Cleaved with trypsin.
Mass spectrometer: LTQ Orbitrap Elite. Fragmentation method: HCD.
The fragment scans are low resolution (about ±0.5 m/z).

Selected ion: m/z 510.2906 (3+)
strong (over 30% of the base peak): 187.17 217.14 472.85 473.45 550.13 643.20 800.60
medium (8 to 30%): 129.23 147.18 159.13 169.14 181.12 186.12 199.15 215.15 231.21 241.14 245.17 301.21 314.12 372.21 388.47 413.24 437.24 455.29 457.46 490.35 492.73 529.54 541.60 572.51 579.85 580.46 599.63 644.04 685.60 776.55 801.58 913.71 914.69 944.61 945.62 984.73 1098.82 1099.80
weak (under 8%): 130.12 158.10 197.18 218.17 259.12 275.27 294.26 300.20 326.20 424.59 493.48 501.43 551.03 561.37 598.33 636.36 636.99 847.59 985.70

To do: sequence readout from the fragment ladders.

The 3+ precursor at m/z 510.2906 corresponds to a neutral mass of 1527.850 Da.

For the y series, read from the C-terminus and start from water plus a proton (19.018):
y1 147.18: +128.16 = K/Q
y2 275.27: +128.09 = K/Q
y3 388.47: +113.20 = L/I
y4 501.43: +112.96 = L/I
y5 572.51: +71.08 = A
y6 685.60: +113.09 = L/I
y7 800.60: +115.00 = D
y8 913.71: +113.11 = L/I
y9 984.73: +71.02 = A
y10 1098.82: +114.09 = N
Subtracting the last y ion from MH+: 430.04 = a stretch that the mass alone does not identify

These singly charged ions give only part of the sequence: <430.04>NALDLALL(K/Q)(K/Q). I and L are not distinguished.

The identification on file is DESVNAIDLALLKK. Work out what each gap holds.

- DESV: calculated 430.170, observed 430.04
Total: 1527.851 Da calculated, 1527.850 Da from the precursor.

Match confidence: confident
Ions assigned:
| m/z | ion |
|---|---|
| 129.23 | y(1)-H2O+ |
| 147.18 | y(1)+ |
| 217.14 | a(2)+ |
| 245.17 | b(2)+ |
| 275.27 | y(2)+ |
| 314.12 | b(3)-H2O+ |
| 388.47 | y(3)+ |
| 413.24 | b(4)-H2O+ |
| 457.46 | y(8)++ |
| 501.43 | y(4)+ |
| 550.13 | y(10)++ |
| 572.51 | y(5)+ |
| 598.33 | b(6)-H2O+ |
| 599.63 | y(11)++ |
| 643.20 | y(12)++ |
| 685.60 | y(6)+ |
| 800.60 | y(7)+ |
| 801.58 | y(7)+ isotope |
| 913.71 | y(8)+ |
| 914.69 | y(8)+ isotope |
| 984.73 | y(9)+ |
| 985.70 | y(9)+ isotope |
| 1098.82 | y(10)+ |
| 1099.80 | y(10)+ isotope |